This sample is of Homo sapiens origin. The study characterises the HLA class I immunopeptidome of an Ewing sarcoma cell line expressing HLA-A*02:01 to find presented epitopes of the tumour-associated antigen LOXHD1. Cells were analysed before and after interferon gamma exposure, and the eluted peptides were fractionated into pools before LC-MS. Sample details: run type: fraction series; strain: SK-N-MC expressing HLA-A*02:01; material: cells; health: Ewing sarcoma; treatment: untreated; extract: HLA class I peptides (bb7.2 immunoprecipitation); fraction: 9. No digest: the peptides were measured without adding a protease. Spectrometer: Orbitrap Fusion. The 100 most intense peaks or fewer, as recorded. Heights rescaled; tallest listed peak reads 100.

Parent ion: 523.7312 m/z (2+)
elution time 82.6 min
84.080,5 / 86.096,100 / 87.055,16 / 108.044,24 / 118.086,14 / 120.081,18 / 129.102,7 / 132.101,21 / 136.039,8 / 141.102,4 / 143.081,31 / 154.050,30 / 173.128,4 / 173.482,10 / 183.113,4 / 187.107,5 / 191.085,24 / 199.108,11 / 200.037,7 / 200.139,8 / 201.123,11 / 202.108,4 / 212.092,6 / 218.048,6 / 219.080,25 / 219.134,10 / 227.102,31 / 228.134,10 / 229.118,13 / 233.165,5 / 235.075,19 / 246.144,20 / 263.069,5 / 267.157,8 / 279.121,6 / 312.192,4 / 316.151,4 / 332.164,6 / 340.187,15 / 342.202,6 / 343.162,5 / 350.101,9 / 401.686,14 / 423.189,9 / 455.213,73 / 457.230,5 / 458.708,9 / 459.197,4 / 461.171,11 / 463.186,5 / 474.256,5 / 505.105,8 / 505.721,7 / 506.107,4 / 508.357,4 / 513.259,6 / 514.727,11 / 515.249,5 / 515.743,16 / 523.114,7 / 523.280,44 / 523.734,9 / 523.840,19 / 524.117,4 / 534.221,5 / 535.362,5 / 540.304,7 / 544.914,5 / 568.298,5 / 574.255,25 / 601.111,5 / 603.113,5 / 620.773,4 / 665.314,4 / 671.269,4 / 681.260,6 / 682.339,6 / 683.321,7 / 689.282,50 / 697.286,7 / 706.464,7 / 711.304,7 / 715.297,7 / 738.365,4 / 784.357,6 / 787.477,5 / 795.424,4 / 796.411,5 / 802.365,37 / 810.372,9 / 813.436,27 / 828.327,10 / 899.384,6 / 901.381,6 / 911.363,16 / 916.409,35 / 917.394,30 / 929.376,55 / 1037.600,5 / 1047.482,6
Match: SMISDM[Oxidation]FTV 99%
Mods: oxidation on M6; Calculated monoisotopic mass: 1045.4460 Da; Mass error: +1.7 ppm; Intensity explained: 28%; Cleavages seen: 6 of 8; Source protein: Tubulin polyglutamylase TTLL5 (TTLL5, Q6EMB2); Species: Homo sapiens; Neutral mass: 1045.448 Da; Residues the ladder does not order: S1-M2, S4-D5
Fragment matches: 86.096 Imm-L/I, 118.086 y1, 120.081 Imm-F, 191.085 a2, 201.123 y2-H2O, 219.080 b2, 219.134 y2, 316.151 ISD internal, 332.164 b3, 350.101 SDM[Oxidation] internal, 463.186 ISDM[Oxidation] internal, 514.727 parent-H2O(2+), 534.221 b5, 681.260 b6, 697.286 y6-H2O, 715.297 y6, 810.372 y7-H2O, 828.327 b7, 901.381 a8, 911.363 b8-H2O, 929.376 b8
Likely interfering peptide: SM[Oxidation]PEIDLNL, 2+, precursor 524.26. Ions: 132.101 y1, 235.075 b2, 246.144 y2, 461.171 b4, 474.256 y4, 574.255 b5, 689.282 b6, 802.365 b7, 813.436 y7, 916.409 b8